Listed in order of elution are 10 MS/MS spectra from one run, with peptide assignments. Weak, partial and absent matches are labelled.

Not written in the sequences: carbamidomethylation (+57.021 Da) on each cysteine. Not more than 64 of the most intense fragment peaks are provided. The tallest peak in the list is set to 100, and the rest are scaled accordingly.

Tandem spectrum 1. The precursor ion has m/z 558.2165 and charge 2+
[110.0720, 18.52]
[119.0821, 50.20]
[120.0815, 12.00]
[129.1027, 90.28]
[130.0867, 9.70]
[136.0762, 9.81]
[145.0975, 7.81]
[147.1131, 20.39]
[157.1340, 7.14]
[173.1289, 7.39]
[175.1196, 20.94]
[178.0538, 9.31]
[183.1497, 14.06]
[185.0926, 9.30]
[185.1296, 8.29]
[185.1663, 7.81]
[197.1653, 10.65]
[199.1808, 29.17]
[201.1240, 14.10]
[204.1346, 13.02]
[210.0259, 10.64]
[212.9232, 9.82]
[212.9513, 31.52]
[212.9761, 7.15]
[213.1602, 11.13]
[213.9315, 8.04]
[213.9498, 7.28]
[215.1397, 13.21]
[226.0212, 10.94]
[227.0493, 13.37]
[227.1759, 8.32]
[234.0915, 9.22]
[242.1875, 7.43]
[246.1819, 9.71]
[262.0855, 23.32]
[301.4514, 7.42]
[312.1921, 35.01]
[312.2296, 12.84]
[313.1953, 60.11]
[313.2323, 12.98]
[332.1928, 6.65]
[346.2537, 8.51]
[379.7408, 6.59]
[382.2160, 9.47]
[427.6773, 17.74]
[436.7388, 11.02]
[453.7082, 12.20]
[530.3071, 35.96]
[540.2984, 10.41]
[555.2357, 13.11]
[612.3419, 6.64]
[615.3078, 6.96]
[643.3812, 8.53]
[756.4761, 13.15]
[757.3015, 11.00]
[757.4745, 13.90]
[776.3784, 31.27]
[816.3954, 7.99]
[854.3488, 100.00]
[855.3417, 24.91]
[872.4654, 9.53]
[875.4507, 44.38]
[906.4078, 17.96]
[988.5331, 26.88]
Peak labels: y1+ (175.12); y4+ (555.24); y6+ (757.30); y7+ (854.35); y7++ (427.68); b2+ (262.09); a2+ (234.09); imm(Y) (136.08)
Potential peptides: {"TCPSDCYGR": "95%"}
Elemental formula: C43H66N14O17S2; Monoisotopic mass: 1114.4172 Da; Share of listed intensity explained: 18%; Bond coverage: 4 of 8; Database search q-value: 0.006; Organism: Danio rerio; Order not fixed by the main ion series: T1-C2, S4-D5, C6-G8

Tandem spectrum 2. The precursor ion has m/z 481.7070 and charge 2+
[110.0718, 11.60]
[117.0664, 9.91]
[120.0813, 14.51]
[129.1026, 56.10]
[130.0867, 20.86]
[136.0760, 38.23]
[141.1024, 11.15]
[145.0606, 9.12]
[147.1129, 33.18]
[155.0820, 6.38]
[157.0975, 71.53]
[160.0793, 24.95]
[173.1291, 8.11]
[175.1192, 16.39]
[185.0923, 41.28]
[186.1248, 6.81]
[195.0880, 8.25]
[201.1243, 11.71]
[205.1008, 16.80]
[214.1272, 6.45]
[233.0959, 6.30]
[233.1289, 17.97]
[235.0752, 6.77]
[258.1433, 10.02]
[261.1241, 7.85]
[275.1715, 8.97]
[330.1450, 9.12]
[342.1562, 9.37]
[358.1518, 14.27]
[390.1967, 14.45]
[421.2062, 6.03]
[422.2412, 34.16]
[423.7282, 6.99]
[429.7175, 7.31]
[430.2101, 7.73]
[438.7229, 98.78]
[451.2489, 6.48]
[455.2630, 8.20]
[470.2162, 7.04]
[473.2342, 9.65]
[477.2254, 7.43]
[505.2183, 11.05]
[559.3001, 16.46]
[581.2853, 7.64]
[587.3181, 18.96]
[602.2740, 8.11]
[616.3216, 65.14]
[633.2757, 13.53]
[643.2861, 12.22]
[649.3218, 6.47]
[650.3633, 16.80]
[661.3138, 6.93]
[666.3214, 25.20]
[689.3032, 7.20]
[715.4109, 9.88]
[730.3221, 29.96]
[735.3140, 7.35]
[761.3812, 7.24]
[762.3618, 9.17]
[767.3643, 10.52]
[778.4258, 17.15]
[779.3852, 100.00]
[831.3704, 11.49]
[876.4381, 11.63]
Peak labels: y1+ (175.12); y5+ (643.29); y6+ (730.32); y7+ (831.37); b2+ (233.10); y6-CH4SO+ (666.32); y7-CH4SO+ (767.36); a2+ (205.10); imm(F) (120.08)
Potential peptides: {"MTSSSM[Oxidation]FR": "90%"}
Elemental formula: C38H63N11O14S2; Monoisotopic mass: 961.3997 Da; Share of listed intensity explained: 12%; Bond coverage: 4 of 7; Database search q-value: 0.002; Organism: Danio rerio; Order not fixed by the main ion series: S4-F7

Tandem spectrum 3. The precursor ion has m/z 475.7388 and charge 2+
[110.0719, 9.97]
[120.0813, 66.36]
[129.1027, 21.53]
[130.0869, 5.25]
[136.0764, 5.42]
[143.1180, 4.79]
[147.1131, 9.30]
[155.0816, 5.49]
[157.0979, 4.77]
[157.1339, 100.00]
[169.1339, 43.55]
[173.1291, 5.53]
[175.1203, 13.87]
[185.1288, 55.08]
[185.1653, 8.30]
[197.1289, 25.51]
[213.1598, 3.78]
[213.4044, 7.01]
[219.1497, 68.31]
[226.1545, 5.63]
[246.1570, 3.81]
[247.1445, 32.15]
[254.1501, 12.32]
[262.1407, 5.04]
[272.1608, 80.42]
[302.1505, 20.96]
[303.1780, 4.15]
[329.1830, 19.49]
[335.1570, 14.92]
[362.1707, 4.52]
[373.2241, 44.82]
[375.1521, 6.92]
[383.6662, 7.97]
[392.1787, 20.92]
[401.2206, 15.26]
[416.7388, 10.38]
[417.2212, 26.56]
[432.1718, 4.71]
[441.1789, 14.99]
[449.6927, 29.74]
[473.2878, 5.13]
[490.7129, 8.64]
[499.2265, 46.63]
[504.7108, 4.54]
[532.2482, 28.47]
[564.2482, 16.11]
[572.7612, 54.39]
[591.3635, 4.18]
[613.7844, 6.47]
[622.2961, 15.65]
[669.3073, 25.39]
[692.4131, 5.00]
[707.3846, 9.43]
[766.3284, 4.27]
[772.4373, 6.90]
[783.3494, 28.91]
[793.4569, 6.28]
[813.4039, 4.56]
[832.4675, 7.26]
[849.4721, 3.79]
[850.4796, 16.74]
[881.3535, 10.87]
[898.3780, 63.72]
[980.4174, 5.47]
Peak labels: y1+ (175.12); y2+ (246.16); y4+ (473.29); y6+ (707.38); imm(F) (120.08)
Potential peptides: {"NESFLNAR": "70%"}
Probable second peptide in the scan: ALVFVDNHDNQR [z=3] - b2+ (185.13); y2+ (303.18); y3+ (417.22); y4+ (532.25); y5+ (669.31); y6+ (783.35); y7+ (898.38)

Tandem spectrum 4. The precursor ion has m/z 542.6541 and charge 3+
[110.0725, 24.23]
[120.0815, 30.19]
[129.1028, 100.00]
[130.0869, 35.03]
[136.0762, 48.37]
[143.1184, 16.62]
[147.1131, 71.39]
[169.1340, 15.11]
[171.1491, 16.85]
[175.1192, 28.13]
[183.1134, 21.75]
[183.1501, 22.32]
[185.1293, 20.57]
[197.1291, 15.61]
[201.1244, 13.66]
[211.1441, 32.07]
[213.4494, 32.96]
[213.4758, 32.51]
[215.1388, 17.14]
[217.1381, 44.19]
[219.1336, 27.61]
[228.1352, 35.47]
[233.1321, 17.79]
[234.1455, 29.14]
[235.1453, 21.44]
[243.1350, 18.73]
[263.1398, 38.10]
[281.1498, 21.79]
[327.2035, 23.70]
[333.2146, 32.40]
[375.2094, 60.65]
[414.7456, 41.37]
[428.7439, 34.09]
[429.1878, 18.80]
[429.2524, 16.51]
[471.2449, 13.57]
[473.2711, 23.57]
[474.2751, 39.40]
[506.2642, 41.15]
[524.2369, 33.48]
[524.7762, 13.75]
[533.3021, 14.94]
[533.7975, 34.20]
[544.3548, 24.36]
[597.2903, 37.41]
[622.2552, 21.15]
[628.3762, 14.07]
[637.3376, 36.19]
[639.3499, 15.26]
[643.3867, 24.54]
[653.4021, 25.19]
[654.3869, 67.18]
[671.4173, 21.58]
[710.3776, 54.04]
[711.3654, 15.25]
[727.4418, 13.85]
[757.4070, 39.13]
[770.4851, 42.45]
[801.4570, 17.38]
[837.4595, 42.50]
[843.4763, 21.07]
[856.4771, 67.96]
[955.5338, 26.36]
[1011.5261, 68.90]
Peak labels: y1+ (147.11); y2+ (234.15); y3+ (333.21); y6+ (671.42); y7+ (770.49); b2++ (129.10); b5+ (628.38); b6+ (757.41); b7+ (856.48); b7++ (428.74); b8+ (955.53); y1-NH3+ (130.09); y4-NH3++ (215.14); y6-H2O+ (653.40); y6-NH3+ (654.39); y6-H2O++ (327.20); b9-H2O++ (533.30); b9-NH3++ (533.80); internal LEEV (471.24)
Potential peptides: {"KKELEEVVQPIVSK": "99%"}
Elemental formula: C73H128N18O23; Monoisotopic mass: 1624.9400 Da; Share of listed intensity explained: 36%; Bond coverage: 8 of 13; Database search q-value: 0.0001; Organism: Danio rerio; Order not fixed by the main ion series: E3-E5, Q9-I11

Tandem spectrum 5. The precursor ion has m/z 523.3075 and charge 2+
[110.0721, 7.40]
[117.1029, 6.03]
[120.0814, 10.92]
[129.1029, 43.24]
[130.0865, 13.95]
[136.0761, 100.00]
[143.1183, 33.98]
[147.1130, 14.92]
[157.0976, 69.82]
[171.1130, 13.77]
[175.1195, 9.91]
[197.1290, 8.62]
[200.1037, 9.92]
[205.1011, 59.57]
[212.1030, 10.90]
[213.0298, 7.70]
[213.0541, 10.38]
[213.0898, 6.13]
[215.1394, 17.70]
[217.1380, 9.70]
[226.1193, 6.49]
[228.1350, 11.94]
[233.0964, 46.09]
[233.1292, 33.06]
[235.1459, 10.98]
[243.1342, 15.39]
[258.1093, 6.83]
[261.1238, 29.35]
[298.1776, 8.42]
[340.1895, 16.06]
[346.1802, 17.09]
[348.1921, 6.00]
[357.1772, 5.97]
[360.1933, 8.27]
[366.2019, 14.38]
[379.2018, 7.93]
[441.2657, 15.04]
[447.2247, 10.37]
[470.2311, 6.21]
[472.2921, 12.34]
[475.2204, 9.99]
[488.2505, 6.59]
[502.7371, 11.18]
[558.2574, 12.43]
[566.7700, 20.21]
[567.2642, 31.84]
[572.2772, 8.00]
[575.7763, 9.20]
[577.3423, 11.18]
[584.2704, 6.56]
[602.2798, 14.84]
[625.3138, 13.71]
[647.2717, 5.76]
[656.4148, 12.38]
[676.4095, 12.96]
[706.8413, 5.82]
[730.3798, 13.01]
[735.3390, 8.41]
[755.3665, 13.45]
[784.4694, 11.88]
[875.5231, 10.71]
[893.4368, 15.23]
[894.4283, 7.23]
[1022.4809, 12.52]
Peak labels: y1+ (147.11); y3+ (379.20); y5+ (577.34); y6+ (676.41); b2+ (171.11); y1-H2O+ (129.10); y1-NH3+ (130.09); a2+ (143.12)
Potential peptides: {"GIAQVVVMTK": "90%"}
Elemental formula: C46H84N12O13S; Monoisotopic mass: 1044.6002 Da; Share of listed intensity explained: 15%; Bond coverage: 5 of 9; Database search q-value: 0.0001; Order not fixed by the main ion series: G1-I2, A3-Q4, M8-T9

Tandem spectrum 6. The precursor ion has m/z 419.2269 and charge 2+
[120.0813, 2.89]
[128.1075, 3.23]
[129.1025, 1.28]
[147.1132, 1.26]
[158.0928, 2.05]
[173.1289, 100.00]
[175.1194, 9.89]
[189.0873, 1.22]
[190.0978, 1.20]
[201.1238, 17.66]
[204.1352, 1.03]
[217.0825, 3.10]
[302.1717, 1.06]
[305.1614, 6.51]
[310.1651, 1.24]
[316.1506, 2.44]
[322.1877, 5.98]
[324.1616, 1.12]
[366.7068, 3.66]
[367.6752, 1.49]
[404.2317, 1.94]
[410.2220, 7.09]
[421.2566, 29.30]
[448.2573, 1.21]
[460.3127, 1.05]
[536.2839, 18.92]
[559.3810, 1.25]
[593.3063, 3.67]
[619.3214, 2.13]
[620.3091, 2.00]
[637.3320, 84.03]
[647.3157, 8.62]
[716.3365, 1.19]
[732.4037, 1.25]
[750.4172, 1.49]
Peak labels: y1+ (175.12); y2+ (322.19); y3+ (421.26); y4+ (536.28); y5+ (637.33); y6+ (750.42); b2+ (201.12); b3+ (302.17); y1-NH3+ (158.09); y2-NH3+ (305.16); y3-NH3+ (404.23); y5-H2O+ (619.32); y5-NH3+ (620.31); y5-H2O++ (310.17); y6-H2O+ (732.40); y6-H2O++ (366.71); a2+ (173.13); precursor-H2O++ (410.22); internal TD-CO (189.09); internal TD (217.08); internal TDV (316.15); imm(F) (120.08)
Potential peptides: {"SLTDVFR": "99%"}
Elemental formula: C37H60N10O12; Monoisotopic mass: 836.4392 Da; Share of listed intensity explained: 92%; Bond coverage: 6 of 6; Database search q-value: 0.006; Organism: Danio rerio; Order not fixed by the main ion series: none

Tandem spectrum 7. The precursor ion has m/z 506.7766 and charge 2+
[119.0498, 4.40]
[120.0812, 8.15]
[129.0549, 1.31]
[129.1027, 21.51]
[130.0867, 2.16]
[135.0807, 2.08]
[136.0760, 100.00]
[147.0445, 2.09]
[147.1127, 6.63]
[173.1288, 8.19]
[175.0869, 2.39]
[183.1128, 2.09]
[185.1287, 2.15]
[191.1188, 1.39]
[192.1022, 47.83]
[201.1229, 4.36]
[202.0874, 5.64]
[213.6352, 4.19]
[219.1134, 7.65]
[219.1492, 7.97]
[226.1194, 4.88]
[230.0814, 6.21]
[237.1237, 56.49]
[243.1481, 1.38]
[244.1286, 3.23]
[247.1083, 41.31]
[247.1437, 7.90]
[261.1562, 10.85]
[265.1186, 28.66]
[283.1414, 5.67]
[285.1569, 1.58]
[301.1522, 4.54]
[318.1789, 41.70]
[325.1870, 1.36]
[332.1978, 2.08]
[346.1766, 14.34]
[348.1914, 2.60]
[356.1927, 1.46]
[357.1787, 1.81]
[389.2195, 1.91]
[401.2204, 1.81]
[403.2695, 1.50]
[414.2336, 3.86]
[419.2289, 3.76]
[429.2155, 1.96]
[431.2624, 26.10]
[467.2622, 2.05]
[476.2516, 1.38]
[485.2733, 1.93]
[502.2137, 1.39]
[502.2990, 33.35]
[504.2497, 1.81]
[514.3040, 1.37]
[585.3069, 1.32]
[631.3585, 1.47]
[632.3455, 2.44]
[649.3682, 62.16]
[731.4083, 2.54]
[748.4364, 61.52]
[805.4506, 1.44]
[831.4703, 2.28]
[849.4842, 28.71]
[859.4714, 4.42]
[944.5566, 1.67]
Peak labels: y1+ (147.11); y2+ (261.16); y3+ (318.18); y4+ (431.26); y5+ (502.30); y6+ (649.37); y6++ (325.19); y7+ (748.44); y8+ (849.48); b2+ (265.12); y1-H2O+ (129.10); y1-NH3+ (130.09); y2-NH3+ (244.13); y3-NH3+ (301.15); y4-NH3+ (414.23); y5-NH3+ (485.27); y6-NH3+ (632.35); y7-NH3+ (731.41); y8-H2O+ (831.47); b2-H2O+ (247.11); b3-H2O+ (346.18); a2+ (237.12); internal TV-CO (173.13); internal TV-H2O (183.11); internal AL (185.13); internal FA-CO (191.12); internal TV (201.12); internal FA (219.11); internal VF-CO (219.15); internal VF (247.14); internal LGN (285.16); internal FAL (332.20); internal TVF (348.19); internal ALGN (356.19); internal FALG (389.22); internal TVFA (419.23); imm(F) (120.08); imm(Y) (136.08)
Potential peptides: {"YTVFALGNK": "99%"}
Elemental formula: C48H73N11O13; Monoisotopic mass: 1011.5389 Da; Share of listed intensity explained: 85%; Bond coverage: 8 of 8; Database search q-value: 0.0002; Organism: Danio rerio; Order not fixed by the main ion series: none

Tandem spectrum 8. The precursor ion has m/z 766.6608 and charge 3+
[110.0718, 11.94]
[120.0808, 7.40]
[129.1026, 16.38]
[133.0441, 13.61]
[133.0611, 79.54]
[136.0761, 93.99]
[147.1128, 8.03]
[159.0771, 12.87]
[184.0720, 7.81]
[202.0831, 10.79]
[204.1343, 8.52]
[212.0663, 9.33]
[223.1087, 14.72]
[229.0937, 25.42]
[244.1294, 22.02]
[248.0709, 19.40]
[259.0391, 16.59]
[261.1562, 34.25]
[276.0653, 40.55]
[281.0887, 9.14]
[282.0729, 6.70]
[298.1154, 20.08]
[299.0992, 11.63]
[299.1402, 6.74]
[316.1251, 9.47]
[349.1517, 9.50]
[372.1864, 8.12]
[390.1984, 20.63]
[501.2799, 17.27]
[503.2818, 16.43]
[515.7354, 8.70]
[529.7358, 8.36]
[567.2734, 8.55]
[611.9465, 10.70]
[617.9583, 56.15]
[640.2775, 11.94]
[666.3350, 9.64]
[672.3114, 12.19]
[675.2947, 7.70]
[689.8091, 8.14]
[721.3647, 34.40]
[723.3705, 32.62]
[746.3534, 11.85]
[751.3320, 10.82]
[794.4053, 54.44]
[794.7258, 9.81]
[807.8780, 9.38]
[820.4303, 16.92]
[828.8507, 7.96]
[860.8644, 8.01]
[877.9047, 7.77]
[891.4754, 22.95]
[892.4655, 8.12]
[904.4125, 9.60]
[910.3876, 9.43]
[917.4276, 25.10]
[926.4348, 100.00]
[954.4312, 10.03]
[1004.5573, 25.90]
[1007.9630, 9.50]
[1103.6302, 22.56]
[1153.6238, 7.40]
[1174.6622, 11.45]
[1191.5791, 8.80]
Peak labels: y1+ (147.11); y2+ (204.13); y3+ (261.16); y4+ (390.20); b3+ (349.15); y1-H2O+ (129.10); y3-NH3+ (244.13); y4-H2O+ (372.19); imm(F) (120.08); imm(C(cam)) (133.04); imm(Y) (136.08)
Potential peptides: {"NAYPGQISSNM[Oxidation]FCAGFM[Oxidation]EGGK": "90%"}
Elemental formula: C97H144N26O33S3; Monoisotopic mass: 2296.9551 Da; Share of listed intensity explained: 20%; Bond coverage: 5 of 20; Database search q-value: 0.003; Organism: Danio rerio; Order not fixed by the main ion series: N1-Y3, P4-M17

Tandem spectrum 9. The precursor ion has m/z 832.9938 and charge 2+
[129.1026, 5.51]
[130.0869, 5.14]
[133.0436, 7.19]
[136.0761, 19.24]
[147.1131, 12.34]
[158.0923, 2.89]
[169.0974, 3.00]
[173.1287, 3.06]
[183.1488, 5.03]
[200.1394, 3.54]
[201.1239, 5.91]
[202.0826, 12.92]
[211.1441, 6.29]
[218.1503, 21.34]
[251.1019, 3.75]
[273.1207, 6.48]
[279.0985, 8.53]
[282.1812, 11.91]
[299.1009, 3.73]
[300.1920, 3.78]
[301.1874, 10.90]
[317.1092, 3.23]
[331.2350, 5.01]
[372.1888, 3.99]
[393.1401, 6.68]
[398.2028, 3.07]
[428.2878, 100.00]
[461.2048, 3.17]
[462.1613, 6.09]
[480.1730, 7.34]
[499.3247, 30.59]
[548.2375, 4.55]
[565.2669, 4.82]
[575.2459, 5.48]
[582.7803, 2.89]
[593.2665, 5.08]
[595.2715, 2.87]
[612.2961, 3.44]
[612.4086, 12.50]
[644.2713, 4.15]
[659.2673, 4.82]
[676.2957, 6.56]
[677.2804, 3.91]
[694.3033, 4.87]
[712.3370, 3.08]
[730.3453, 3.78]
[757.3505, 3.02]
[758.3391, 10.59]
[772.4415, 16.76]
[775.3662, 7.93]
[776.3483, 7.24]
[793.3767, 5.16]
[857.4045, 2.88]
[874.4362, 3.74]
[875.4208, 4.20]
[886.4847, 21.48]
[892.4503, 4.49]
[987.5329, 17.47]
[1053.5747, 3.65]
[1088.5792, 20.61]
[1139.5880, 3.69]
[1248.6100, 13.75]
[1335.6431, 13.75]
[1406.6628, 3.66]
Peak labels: y1+ (147.11); y3+ (301.19); y5+ (499.32); y6+ (612.41); b11+ (1053.57); y1-H2O+ (129.10); y1-NH3+ (130.09)
Potential peptides: {"VLPALAM[Oxidation]GNAVIVVPGK": "90%"}
Elemental formula: C76H133N19O20S; Monoisotopic mass: 1663.9695 Da; Share of listed intensity explained: 14%; Bond coverage: 4 of 16; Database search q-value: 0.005; Organism: Danio rerio; Order not fixed by the main ion series: V1-V11, P15-G16
Probable second peptide in the scan: YDNSLTVVSNASCTTNCLAPLAK [z=3] - y2+ (218.15); b2+ (279.10); y3+ (331.24); b3+ (393.14); y4+ (428.29); b4+ (480.17); b6+ (694.30); y7+ (772.44); b7+ (793.38); y8+ (886.48); y9+ (987.53); y10+ (1088.58); y11+ (1248.61); y12+ (1335.64)

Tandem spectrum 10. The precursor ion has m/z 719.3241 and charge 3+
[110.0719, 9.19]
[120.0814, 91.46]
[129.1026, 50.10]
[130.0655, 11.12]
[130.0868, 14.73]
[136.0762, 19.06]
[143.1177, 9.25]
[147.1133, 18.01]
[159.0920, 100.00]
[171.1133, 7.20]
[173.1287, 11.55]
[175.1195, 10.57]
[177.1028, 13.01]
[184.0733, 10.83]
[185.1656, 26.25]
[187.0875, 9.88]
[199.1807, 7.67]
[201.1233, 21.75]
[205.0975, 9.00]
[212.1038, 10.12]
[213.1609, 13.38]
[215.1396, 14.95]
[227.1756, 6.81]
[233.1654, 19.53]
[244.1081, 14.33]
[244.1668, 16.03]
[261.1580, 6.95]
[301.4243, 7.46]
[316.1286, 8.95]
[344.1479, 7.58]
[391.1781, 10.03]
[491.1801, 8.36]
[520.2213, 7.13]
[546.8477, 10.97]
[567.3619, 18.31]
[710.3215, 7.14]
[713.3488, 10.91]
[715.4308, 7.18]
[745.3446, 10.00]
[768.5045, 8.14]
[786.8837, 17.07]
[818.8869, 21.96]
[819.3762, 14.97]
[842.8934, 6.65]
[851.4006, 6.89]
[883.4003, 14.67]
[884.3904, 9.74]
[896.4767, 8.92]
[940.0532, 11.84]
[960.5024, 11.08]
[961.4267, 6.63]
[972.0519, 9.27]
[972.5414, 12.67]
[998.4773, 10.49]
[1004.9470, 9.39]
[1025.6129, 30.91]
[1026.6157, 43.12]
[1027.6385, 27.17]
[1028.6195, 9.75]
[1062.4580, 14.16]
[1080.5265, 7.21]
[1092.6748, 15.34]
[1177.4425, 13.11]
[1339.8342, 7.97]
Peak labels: y1+ (147.11); y5+ (710.32); y7+ (961.43); y12++ (745.34); y14++ (883.40); y16++ (1004.95); b2+ (205.10); b3+ (391.18); b4+ (520.22); y1-H2O+ (129.10); y1-NH3+ (130.09); y8-CH4SO+ (998.48); y12-CH4SO++ (713.35); y14-CH4SO++ (851.40); b2-H2O+ (187.09); a2+ (177.10); imm(H) (110.07); imm(F) (120.08); imm(W) (159.09)
Potential peptides: {"FGWEFAEQVTHNWETM[Oxidation]K": "99%"}
Elemental formula: C99H134N24O29S; Monoisotopic mass: 2154.9469 Da; Share of listed intensity explained: 40%; Bond coverage: 8 of 16; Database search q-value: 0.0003; Organism: Danio rerio; Order not fixed by the main ion series: A6-T10, H11-N12, W13-M16

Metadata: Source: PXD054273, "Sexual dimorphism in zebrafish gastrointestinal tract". The sample was sourced from Danio rerio. Recorded for this sample: material: gastrointestinal tract. The digesting enzyme was trypsin. Tandem mass spectra were obtained on Q Exactive HF by means of HCD fragmentation.